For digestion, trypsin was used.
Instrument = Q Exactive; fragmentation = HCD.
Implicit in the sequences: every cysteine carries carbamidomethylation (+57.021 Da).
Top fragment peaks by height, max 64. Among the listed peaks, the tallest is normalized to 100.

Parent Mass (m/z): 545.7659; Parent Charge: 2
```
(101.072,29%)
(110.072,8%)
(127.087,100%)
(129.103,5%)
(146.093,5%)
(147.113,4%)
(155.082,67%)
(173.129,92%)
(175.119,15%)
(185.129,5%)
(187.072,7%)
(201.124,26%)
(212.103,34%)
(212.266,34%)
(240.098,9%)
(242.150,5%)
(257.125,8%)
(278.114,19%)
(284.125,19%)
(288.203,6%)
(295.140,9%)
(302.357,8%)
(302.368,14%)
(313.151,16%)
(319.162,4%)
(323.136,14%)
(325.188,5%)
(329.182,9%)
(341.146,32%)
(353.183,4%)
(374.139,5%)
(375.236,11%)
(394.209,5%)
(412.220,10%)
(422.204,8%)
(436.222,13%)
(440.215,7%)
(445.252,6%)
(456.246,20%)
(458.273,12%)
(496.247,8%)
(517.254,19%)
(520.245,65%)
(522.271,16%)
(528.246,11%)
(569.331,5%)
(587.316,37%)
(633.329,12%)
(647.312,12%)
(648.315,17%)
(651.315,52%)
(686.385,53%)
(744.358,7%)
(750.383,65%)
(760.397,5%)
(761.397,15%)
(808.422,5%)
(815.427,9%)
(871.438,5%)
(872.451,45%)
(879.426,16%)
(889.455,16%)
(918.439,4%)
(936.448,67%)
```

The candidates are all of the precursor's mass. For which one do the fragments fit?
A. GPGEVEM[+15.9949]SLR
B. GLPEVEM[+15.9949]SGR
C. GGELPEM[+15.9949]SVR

A
A count of matched b and y ions gives 13 for A, 2 for B and 2 for C.

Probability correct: 0.99
Peak labels: 127.087 a2+, 173.129 int. SL-CO, 155.082 b2+, 936.448 y8+, 750.383 y6+, 686.385 y6-CH4SO+, 651.315 y5+, 872.451 y8-CH4SO+, 587.316 y5-CH4SO+, 212.103 b3+, 341.146 b4+, 201.124 int. SL, 284.125 int. PGE, 517.254 y9++, 313.151 a4+, 522.271 y4+, 879.426 y7+, 175.119 y1+, 323.136 b4-H2O+, 458.273 y4-CH4SO+, 375.236 y3+, 412.220 a5+, 815.427 y7-CH4SO+, 422.204 b5-H2O+, 187.072 int. GE, 440.215 b5+, 288.203 y2+, 918.439 y8-H2O+